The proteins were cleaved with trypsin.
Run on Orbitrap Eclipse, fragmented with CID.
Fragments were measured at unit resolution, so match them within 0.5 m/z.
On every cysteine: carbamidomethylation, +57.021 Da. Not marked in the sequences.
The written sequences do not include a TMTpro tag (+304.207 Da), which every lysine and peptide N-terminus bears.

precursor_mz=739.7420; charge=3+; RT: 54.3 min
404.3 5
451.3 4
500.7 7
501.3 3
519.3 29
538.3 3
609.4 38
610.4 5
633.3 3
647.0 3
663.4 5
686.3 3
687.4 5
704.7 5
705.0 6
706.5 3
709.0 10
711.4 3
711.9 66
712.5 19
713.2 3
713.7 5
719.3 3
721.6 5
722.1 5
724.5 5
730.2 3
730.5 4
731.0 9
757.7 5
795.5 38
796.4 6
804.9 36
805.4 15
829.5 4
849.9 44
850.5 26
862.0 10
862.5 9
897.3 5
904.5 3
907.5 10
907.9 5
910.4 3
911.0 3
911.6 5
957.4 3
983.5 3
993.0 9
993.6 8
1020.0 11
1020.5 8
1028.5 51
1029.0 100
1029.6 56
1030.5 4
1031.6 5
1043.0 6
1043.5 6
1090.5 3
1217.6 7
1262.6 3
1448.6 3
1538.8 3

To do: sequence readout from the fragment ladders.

With m/z 739.7420 and charge 3+, the precursor has a neutral mass of 2216.204 Da.

y series, C-terminal end first, starting from the mass of water plus a proton (19.018):
y1 451.3: +432.3 = K(+304.21)
y2 538.3: +87.0 = S
y3 609.4: +71.1 = A
y4 724.5: +115.1 = D
y5 795.5: +71.0 = A
y6 910.4: +114.9 = D
y 1217.6: +307.2 = a gap that could be C(+57.02) + F, or C(+57.02) + M(+15.99)
Delta mass, final y ion to intact peptide (MH+): 999.6 = a stretch that the mass alone does not identify

The b series is read from the N-terminus and starts from a proton (1.007):
b1 404.3: +403.3 = V with the terminal +304.21
b2 519.3: +115.0 = D
b 633.3: +114.0 = a mass that would fit N, or G + G
b 730.5: +97.2 = P

b 730.5 plus y 1217.6 differs from the neutral mass plus two protons by 270.1 = a gap that could be N + R

Partial sequence: VD[114.0]P[270.1][307.2]DADASK.

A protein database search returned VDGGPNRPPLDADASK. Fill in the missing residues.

114.0: GG, 114.043 by calculation
270.1: NR, 270.144 by calculation
307.2: PPL, 307.190 by calculation
The whole peptide comes to 2216.205 Da, against 2216.204 measured.

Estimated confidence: 99%
Fragment annotation:
b1	404.3
y1	451.3
b2	519.3
y2	538.3
y3	609.4
y3+i	610.4
b4	633.3
y10²⁺	687.4
y4-H2O	706.5
b11²⁺	711.9
y4	724.5
b5	730.5
y5	795.5
y5+i	796.4
b13²⁺	804.9
y14²⁺	849.9
y15²⁺	907.5
y6	910.4
b7-NH3	983.5
y9	1217.6